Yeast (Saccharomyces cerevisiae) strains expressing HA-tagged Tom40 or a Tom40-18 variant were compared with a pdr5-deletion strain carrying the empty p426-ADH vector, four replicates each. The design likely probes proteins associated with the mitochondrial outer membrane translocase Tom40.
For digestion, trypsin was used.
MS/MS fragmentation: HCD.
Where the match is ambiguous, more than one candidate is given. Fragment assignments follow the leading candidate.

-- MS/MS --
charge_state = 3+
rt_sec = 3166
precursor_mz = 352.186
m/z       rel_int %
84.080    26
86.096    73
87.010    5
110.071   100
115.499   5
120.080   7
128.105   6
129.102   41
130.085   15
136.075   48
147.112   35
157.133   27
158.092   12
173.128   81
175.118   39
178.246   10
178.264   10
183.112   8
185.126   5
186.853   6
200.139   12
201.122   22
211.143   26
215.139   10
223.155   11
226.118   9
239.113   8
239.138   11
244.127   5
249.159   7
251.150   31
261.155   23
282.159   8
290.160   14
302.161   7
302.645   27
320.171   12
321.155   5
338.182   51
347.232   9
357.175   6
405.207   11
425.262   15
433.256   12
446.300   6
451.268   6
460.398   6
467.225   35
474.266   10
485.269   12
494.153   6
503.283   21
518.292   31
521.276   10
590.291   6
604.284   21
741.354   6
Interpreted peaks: y1 = 175.118, y3 = 467.225, y4 = 604.284, y4 2+ = 302.645, b2 = 251.150, b3 = 338.182, b4 = 451.268, y1-NH3 = 158.092, y2-NH3 = 321.155, b3-H2O = 320.171, b4-H2O = 433.256, a2 = 223.155, internal LS-CO = 173.128, internal LS-H2O = 183.112, internal LS = 201.122, Imm-L/I = 86.096, Imm-H = 110.071, Imm-Y = 136.075
Likeliest peptide: HLSIHEYR
Confidence in the match: very high, 98%
PTMs: none; Elemental formula: C47H71N15O13; Theoretical neutral mass: 1053.5356 Da; Bond coverage: 5 of 7; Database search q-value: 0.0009; Order not fixed by the main ion series: H1-L2, E6-Y7